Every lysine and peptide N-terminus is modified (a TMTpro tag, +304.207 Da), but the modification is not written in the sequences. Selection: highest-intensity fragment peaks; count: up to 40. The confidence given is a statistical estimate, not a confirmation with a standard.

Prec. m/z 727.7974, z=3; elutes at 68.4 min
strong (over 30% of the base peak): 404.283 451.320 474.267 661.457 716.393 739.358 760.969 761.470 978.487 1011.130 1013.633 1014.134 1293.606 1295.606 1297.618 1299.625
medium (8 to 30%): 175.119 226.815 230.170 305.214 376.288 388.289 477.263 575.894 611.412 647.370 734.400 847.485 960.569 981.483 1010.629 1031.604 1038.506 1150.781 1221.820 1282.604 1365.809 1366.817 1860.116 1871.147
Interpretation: VNESLLAGKPIK (99%)
Mods: only the fixed ones
Formula: C81[13C]21H176N18[15N]6O26
Precursor error: -0.5 ppm
Explained intensity: 41%
Order not fixed by the main ion series: N2-E3, G8-K9, P10-I11
Explained peaks:
m/z 451.320: y_1 +K
m/z 661.457: y_3 +PI
m/z 1150.781: y_5 +GK
m/z 575.894: y_5++
m/z 1221.820: y_6 +A
m/z 611.412: y_6++
m/z 404.283: b_1 +V
m/z 647.370: b_3 +NE
m/z 734.400: b_4 +S
m/z 847.485: b_5 +L
m/z 960.569: b_6 +L
m/z 1031.604: b_7 +A
m/z 760.969: b_9++ +GK
m/z 716.393: b_4-H2O
m/z 376.288: a_1
m/z 305.214: whole tag
m/z 761.470: b_9++ isotope

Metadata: Proteins were proteolysed with trypsin. Measurements were performed with Orbitrap Fusion Lumos as the instrument.